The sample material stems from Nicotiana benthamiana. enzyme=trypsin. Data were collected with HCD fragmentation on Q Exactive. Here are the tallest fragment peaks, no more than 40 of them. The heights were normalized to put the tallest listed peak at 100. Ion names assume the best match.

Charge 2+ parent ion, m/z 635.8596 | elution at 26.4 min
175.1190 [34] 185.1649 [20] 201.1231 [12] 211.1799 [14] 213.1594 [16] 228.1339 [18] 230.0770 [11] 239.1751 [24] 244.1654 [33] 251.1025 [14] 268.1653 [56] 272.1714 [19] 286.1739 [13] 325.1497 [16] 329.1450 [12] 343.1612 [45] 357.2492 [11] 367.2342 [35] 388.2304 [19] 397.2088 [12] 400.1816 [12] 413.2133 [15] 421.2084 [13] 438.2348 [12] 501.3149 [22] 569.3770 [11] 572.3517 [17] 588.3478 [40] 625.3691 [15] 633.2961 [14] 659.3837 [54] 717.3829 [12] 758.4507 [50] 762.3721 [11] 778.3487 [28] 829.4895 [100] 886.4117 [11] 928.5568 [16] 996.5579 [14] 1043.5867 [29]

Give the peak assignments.
y1 at 175.1190; b2 at 228.1339; ND internal at 230.0770; b3-18 at 325.1497; NDV internal at 329.1450; b3 at 343.1612; NDVA internal at 400.1816; y5 at 501.3149; y6 at 572.3517; y7 at 659.3837; y8 at 758.4507; y9 at 829.4895; y10 at 928.5568; y11 at 1043.5867

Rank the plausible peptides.
INDVAVSAALAAR
ID confidence: fairly high